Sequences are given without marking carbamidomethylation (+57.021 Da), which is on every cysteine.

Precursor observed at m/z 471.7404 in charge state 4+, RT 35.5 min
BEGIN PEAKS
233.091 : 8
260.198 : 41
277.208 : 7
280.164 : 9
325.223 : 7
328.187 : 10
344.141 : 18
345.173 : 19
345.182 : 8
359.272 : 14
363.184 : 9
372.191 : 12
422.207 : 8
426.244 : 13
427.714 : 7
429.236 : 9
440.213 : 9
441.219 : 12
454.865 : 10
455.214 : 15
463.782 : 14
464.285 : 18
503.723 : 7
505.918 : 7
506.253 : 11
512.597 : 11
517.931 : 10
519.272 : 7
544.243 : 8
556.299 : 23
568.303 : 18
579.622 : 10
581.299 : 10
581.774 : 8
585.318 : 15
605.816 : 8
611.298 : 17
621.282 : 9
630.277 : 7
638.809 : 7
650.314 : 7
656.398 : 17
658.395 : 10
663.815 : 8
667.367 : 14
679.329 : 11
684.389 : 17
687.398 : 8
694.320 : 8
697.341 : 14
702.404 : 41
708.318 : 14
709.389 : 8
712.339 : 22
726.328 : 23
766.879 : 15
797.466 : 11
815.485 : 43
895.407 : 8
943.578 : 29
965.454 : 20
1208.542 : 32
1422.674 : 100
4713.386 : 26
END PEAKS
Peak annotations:
363.184 → y3 +ESK
611.298 → y5 +TF
726.328 → y6 +D
427.714 → y7²⁺ +K
1422.674 → y12
579.622 → y15³⁺ +SVK
280.164 → b5²⁺
658.395 → b6 +V
345.173 → y3-H2O
708.318 → y6-H2O
965.454 → y8-H2O
1208.542 → y10-H2O
766.879 → y13-H2O²⁺
679.329 → b12-NH3²⁺
325.223 → internal-VKP
440.213 → internal-PVEN
Leading candidate: FSVKPVENEKDTFESK
Confidence: 99%
Modified residues: none
Molecular formula: C84H130N20O29
Theoretical neutral mass: 1882.9313 Da
Precursor error: +0.7 ppm
Intensity explained: 32%
Bond coverage: 8 of 15
From protein: Peptidase M1 membrane alanine aminopeptidase domain-containing protein (SAMN05444388_104142, A0A1M5MDU4)
Location: 710-725
Taxon: Flavobacterium johnsoniae
Observed mass: 1882.932 Da
Order taken from the database: S2-K4, E7-E9, T12-F13, E14-K16
Likely co-fragmented peptide: KLDDIVIK/2 at m/z 472.30, with b5 585.318, b6 684.389, b7 797.466, y7 815.485

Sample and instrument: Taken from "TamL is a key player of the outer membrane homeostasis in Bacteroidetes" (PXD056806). The sample derives from Flavobacterium johnsoniae. Conditions of this sample: medium: CYE medium. The protease here was trypsin. Acquisition was done on timsTOF Pro.